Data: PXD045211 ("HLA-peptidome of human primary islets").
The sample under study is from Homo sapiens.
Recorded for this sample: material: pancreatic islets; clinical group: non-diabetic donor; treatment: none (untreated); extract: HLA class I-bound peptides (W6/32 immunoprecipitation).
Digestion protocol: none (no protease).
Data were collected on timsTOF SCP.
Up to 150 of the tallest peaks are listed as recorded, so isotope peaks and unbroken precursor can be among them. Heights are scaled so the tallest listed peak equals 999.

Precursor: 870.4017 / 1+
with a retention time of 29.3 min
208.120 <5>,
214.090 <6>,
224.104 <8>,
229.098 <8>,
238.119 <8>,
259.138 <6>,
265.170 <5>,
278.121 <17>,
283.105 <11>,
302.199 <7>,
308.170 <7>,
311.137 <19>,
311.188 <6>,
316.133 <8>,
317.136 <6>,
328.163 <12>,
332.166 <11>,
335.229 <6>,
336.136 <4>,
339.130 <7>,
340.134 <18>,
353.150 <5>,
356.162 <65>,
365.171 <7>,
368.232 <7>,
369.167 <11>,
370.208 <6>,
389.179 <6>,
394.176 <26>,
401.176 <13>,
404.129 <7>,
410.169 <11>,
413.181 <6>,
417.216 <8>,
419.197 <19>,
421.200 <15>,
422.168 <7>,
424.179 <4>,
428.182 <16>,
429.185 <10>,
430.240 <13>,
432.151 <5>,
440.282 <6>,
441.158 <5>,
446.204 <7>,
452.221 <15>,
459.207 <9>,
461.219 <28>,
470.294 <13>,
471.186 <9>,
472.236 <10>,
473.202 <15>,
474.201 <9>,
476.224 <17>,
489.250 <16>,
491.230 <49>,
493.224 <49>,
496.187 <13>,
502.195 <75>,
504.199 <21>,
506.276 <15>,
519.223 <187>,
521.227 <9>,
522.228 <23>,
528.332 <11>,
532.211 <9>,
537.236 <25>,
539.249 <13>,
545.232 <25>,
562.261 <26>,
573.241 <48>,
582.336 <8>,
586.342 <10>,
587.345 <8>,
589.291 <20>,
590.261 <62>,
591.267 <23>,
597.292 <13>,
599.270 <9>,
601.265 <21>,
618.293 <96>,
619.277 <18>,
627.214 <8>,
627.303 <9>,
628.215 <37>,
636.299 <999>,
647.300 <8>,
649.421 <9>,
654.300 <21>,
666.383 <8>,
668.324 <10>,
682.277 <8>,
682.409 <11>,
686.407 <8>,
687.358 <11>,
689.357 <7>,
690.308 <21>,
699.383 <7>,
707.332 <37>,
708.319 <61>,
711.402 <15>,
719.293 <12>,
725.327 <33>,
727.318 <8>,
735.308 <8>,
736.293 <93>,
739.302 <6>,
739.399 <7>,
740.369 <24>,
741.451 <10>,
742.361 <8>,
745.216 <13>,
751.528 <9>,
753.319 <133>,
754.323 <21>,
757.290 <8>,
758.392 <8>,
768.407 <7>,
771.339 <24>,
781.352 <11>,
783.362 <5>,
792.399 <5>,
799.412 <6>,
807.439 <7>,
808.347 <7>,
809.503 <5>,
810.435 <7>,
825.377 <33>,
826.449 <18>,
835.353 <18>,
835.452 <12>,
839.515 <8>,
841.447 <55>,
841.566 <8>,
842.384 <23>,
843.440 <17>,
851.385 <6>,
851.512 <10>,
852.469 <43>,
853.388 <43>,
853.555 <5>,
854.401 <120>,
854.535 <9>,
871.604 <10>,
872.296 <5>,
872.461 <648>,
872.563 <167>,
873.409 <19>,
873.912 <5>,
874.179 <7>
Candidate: YAPSGNYV [99%]
Formula: C40H55N9O13; Precursor mass error: +2.9 ppm; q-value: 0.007; Measured neutral mass: 869.394 Da; Residues the ladder does not order: none
Peak labels: [(452.22, "y4"), (539.25, "y5"), (636.30, "y6"), (707.33, "y7"), (332.17, "b3"), (419.20, "b4"), (476.22, "b5"), (590.26, "b6"), (753.32, "b7"), (521.23, "y5-18"), (522.23, "y5-17"), (618.29, "y6-18"), (619.28, "y6-17"), (689.36, "y7-18"), (690.31, "y7-17"), (401.18, "b4-18"), (573.24, "b6-17"), (735.31, "b7-18"), (736.29, "b7-17"), (562.26, "a6"), (725.33, "a7"), (853.39, "precursor-17"), (356.16, "int(PSGN)"), (422.17, "int(SGNY)"), (519.22, "int(PSGNY)"), (591.27, "b6 13C"), (754.32, "b7 13C")]